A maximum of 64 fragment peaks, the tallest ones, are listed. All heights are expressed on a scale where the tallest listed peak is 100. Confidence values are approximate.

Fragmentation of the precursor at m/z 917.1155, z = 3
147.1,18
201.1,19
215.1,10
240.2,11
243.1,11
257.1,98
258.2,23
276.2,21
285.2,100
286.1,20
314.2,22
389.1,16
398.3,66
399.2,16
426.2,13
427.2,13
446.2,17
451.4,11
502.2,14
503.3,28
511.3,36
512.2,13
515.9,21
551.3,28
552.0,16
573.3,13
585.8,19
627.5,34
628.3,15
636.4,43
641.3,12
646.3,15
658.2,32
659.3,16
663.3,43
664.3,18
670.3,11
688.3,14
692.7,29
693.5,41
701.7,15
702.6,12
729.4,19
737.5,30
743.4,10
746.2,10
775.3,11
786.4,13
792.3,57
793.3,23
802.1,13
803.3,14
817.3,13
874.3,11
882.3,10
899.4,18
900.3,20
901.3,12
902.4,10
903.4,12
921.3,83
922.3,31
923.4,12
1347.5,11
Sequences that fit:
  (+57.02)-NILIM(+15.99)AGDEASTIAEIIEEC(+57.02)GGLEK | moderate, 75%
  other | very low, 25%
Matched peaks:
mz,ion
147.1,y(1)
257.1,a(2)
276.2,y(2)
285.2,b(2)
389.1,y(3)
398.3,b(3)
399.2,b(3) 13C
446.2,y(4)
451.4,b(8)++
503.3,y(5)
511.3,b(4)
512.2,b(4) 13C
636.4,b(12)-H2O++
641.3,b(5)-NH3
646.3,y(6)-NH3
658.2,b(5)
659.3,b(5) 13C
663.3,y(6)
664.3,y(6) 13C
701.7,b(13)++
729.4,b(6)
737.5,b(14)++
775.3,y(7)-NH3
786.4,b(7)
792.3,y(7)
793.3,y(7) 13C
802.1,b(15)++
903.4,y(8)-H2O
921.3,y(8)
922.3,y(8) 13C
1347.5,y(12)

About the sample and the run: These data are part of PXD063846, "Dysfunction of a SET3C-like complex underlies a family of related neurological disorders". The sample was sourced from Mus musculus. Sample conditions: material: cells; treatment: bait: wild-type EGFP-ANKRD11. Protease: trypsin. MS/MS fragmentation: HCD. Low-resolution MS/MS; allow 0.5 m/z on fragment masses.